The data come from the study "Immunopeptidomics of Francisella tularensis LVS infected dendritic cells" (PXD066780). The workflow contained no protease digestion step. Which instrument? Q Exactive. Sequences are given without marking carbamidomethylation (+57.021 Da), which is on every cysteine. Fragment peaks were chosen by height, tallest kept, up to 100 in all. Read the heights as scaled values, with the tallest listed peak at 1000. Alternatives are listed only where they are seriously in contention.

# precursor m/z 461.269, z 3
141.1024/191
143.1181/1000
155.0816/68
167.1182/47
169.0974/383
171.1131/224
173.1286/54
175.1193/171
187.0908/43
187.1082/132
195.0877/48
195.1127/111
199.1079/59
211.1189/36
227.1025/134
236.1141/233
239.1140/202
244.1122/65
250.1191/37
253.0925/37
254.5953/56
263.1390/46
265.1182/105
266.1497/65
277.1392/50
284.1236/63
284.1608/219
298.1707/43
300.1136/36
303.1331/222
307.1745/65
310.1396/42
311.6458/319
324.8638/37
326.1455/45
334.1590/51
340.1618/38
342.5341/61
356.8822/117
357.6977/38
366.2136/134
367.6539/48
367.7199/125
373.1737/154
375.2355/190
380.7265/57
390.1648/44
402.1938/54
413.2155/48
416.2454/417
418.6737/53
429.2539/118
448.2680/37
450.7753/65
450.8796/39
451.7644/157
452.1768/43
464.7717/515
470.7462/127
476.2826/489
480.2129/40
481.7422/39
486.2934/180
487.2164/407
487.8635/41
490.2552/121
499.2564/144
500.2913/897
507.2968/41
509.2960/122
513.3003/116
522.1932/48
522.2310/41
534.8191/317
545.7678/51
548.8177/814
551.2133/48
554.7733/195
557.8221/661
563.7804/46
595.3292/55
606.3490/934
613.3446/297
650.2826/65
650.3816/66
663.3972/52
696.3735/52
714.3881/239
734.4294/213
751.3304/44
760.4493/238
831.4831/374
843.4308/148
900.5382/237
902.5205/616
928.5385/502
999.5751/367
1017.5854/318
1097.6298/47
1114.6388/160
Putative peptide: GLRAAPPPAAPPAPV [probable, 90%]
Mods: none | Intensity explained: 36% | Cleavages seen: 7 of 14 | From protein: AP-2 complex subunit alpha-1 (Ap2a1, P17426) | Organism: Mus musculus | Observed mass: 1380.785 Da | Stretches of unproven order: G1-L2, R3-P7, A13-V15
Fragment ions:
| m/z | ion |
|---|---|
| 143.1181 | a2 |
| 171.1131 | b2 |
| 266.1497 | APP internal |
| 380.7265 | b8^2+ |
| 416.2454 | b9^2+ |
| 451.7644 | b10^2+ |
| 500.2913 | b11^2+ |
| 548.8177 | b12^2+ |
| 606.3490 | y13^2+ |
| 663.3972 | b7 |
| 760.4493 | b8 |
| 831.4831 | b9 |
| 902.5205 | b10 |
| 999.5751 | b11 |
Likely interfering peptide: GLPPKRQETSLR/3 at m/z 461.27, with y1 175.1193, y3 375.2355, y4 476.2826, y8 1017.5854, y9 1114.6388